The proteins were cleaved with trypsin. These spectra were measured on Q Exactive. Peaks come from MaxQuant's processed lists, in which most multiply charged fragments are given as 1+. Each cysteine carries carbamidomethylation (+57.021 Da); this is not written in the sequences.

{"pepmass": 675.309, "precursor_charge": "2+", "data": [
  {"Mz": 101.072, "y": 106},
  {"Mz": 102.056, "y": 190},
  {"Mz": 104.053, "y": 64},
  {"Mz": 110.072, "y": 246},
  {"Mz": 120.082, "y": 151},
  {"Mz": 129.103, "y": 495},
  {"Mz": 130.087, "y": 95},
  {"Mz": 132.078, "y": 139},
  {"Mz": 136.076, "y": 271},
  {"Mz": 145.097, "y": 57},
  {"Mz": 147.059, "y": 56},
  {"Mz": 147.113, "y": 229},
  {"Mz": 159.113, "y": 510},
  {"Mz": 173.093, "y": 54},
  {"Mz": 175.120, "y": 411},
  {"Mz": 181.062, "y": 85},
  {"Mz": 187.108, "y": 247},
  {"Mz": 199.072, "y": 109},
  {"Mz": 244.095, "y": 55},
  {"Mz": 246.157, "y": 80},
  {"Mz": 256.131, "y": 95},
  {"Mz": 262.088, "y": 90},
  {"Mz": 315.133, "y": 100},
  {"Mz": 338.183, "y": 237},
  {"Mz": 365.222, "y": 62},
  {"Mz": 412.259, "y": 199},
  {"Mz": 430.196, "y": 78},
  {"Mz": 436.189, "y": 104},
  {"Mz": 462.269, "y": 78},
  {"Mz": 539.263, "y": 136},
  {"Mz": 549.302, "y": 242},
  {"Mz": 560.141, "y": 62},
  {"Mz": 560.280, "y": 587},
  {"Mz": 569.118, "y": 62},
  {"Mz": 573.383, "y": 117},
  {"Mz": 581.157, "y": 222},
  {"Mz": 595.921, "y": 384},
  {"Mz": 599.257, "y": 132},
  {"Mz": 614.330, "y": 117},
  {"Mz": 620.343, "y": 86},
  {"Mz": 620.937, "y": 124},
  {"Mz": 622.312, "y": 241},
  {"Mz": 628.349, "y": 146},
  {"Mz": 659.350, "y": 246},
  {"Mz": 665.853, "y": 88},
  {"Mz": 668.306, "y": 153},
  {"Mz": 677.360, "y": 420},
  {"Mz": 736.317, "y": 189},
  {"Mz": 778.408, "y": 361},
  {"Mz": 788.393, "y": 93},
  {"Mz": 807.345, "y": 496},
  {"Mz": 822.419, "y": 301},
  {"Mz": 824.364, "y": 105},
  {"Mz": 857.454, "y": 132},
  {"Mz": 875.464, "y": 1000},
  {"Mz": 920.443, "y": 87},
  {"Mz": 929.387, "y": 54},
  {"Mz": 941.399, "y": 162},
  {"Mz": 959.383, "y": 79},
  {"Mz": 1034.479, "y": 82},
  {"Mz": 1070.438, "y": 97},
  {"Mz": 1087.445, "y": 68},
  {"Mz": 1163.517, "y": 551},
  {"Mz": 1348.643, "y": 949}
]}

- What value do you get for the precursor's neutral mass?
  1348.603 Da = 2 × (m/z − 1.00728).

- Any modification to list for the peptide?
  No, none.

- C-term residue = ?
  Residue: lysine (K).

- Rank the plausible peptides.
  SVENIAHYCEK (prob. 0.99)

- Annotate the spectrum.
  1163.517 y9
159.113 a2
807.345 y6
129.103 y1-H2O
136.076 Y immonium
187.108 b2
110.072 H immonium
147.113 y1
102.056 E immonium
736.317 y5
599.257 y4
614.330 b6
436.189 y3
130.087 y1-NH3
920.443 y7
1034.479 y8
430.196 b4

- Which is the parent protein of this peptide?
  Eukaryotic translation initiation factor 3 subunit 8, putative (Tb10.6k15.2220, Q38AD5), residues 681 to 691.